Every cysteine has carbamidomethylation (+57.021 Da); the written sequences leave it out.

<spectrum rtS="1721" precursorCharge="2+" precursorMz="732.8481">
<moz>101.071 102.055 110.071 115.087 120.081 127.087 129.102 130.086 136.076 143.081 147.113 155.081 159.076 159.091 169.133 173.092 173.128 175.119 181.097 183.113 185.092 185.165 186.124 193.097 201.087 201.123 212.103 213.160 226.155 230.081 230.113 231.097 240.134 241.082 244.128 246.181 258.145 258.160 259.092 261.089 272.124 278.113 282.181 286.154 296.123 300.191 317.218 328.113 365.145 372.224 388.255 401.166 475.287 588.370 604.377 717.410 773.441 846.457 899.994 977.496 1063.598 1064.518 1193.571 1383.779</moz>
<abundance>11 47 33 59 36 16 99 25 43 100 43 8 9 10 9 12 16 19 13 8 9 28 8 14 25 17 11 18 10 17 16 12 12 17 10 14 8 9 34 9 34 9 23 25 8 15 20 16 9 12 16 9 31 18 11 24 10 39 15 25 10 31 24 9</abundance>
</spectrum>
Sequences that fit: {"AAEESMEELSAAVK": 0.99}
Elemental formula: C60H101N15O25S
Share of listed intensity explained: 52%
Backbone bonds with an ion: 12 of 13
From protein: Cell division protein FtsZ (ftsZ, C7G7W9)
Protein positions: 82-95
Species: Roseburia intestinalis
Precursor neutral mass: 1463.682 Da
Order not fixed by the main ion series: none
Explained peaks:
- b2, 143.081
- y1-H2O, 129.102
- a2, 115.087
- immonium E, 102.055
- y1, 147.113
- y8, 846.457
- b3, 272.124
- y5, 475.287
- y10, 1064.518
- y1-NH3, 130.086
- y9, 977.496
- y11, 1193.571
- y7, 717.410
- y3, 317.218
- y6, 588.370
- y4, 388.255
- int. SAA, 230.113
- y3-NH3, 300.191
- y2, 246.181
- int. SAA-H2O, 212.103
- a3, 244.128
- b4, 401.166

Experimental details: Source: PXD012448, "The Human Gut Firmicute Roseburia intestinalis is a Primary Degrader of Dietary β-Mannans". Organism(s): Roseburia intestinalis L1-82. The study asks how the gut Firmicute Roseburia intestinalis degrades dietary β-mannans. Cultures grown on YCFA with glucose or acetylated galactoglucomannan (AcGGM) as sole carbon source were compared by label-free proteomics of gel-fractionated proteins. Mid-exponential cultures; bead-beating lysis, TCA precipitation, SDS-PAGE cut into five slices, in-gel tryptic digestion, C18 ZipTip desalting; nanoLC-MS/MS on Q Exactive; MaxQuant label-free quantification. Conditions of this sample: strain: L1-82; genome: PRJNA30005; medium: YCFA with 0.5% glucose; time: mid-exponential phase. The digesting enzyme was trypsin. Instrument: Q Exactive (fragmentation by HCD).